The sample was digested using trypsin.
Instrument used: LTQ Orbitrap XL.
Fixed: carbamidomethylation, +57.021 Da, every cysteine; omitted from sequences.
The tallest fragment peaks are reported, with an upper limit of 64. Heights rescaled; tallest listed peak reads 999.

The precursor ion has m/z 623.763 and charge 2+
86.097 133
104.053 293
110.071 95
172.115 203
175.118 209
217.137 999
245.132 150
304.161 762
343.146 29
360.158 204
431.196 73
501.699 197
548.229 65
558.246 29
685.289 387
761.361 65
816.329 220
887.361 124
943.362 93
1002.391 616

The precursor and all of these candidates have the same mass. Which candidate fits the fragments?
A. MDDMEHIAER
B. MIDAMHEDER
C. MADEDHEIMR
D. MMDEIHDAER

The answer is B, MIDAMHEDER.

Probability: 0.99
Labelled peaks:
86.097: L/I immonium
104.053: M immonium
110.071: H immonium
175.118: y1
217.137: a2
245.132: b2
304.161: y2
343.146: y5++
360.158: b3
431.196: b4
501.699: y8++
548.229: y4
558.246: y9++
685.289: y5
816.329: y6
887.361: y7
943.362: b8
1002.391: y8